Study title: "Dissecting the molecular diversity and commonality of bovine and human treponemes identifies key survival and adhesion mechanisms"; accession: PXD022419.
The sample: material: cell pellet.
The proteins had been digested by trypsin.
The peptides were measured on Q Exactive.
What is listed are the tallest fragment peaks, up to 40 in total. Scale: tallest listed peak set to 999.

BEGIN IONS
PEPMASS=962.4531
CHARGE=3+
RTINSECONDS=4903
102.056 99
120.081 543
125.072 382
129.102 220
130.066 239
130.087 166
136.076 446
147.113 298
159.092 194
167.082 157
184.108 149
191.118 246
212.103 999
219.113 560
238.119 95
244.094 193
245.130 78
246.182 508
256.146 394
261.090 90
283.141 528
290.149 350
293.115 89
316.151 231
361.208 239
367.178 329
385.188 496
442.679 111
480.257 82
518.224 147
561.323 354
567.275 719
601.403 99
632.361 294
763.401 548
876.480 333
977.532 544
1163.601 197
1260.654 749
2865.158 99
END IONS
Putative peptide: FAAMEGLYEDSEPNAPWTIMASIDVK [very likely]
Elemental formula: C129H193N29O42S2
Calculated mass: 2884.3299 Da
Mass error: +2.6 ppm
Observed mass: 2884.337 Da
Explained peaks:
imm E	102.056
imm F	120.081
y1-18	129.102
y1-17	130.087
imm Y	136.076
y1	147.113
imm W	159.092
internal-PN-28	184.108
a2	191.118
internal-PN	212.103
b2	219.113
internal-IM	245.130
y2	246.182
internal-ME	261.090
internal-PNA	283.141
b3	290.149
internal-YE	293.115
internal-SID	316.151
y3	361.208
internal-PWT-18	367.178
internal-PWT	385.188
y9-18^2	480.257
y5	561.323
y6	632.361
y7	763.401
y8	876.480
y9	977.532
y10	1163.601
y11	1260.654